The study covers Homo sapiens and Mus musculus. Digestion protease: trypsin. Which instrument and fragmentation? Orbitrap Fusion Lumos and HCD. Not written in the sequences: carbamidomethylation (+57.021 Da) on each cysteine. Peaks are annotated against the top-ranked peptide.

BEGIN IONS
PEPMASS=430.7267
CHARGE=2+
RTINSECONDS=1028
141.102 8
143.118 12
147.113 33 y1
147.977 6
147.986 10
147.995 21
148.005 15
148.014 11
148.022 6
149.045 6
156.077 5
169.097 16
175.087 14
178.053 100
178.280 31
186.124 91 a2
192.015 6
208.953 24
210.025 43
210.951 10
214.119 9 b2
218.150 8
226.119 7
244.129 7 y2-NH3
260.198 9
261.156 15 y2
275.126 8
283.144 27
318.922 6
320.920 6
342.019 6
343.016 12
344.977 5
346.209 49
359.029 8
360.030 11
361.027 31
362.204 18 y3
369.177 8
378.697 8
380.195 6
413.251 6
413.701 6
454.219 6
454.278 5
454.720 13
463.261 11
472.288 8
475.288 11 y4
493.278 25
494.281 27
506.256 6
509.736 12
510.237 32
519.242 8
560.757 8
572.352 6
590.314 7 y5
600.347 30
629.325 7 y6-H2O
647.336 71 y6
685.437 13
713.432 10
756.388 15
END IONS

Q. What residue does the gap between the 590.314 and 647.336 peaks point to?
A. It works out to 57.022, which fits glycine (G) (residue mass 57.021).

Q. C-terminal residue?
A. That is lysine (K).

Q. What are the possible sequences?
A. NVGDITNK
Confidence: 0.99

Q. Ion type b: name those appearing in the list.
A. b2.

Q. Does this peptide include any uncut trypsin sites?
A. Zero missed sites.